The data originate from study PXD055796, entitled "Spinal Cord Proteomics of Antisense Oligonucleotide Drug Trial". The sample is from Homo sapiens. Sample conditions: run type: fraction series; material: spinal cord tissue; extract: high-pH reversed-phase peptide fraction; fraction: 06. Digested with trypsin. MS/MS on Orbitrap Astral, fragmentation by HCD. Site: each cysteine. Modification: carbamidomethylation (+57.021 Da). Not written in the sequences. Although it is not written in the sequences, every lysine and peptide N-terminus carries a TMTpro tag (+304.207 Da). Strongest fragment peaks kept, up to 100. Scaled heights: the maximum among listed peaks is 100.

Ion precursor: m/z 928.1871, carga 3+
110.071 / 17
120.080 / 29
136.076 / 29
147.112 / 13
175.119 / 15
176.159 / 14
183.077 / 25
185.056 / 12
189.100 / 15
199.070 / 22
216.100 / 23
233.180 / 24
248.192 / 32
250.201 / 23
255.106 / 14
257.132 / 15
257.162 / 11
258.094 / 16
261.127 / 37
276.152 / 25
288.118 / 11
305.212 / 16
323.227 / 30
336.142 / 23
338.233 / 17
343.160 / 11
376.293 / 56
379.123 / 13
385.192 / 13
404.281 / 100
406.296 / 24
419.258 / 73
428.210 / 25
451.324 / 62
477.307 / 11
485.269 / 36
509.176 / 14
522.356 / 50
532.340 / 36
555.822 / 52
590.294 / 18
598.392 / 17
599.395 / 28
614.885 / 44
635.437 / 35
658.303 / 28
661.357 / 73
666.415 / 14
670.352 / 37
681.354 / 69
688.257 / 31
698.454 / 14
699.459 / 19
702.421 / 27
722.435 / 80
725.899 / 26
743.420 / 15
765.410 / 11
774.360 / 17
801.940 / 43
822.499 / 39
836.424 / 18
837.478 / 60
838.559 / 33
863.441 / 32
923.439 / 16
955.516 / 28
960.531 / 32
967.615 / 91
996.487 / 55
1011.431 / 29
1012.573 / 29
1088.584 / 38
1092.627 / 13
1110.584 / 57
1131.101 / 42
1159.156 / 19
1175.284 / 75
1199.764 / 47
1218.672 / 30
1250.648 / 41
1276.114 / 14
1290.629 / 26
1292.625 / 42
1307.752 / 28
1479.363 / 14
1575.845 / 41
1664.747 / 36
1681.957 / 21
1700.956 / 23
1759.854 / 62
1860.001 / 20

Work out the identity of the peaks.
967.615 = b3+, 722.435 = b7-H2O++, 661.357 = y10++, 419.258 = y5++, 451.324 = y1+, 1110.584 = y8+, 522.356 = y2+, 1131.101 = b15++, 635.437 = y3+, 838.559 = b2+, 120.080 = immonium F, 305.212 = whole tag

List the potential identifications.
TKEFLFSPNDSASDIAK (95%)

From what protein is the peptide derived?
Ubiquitin-like protein 3 (UBL3, O95164), residues 21 to 37.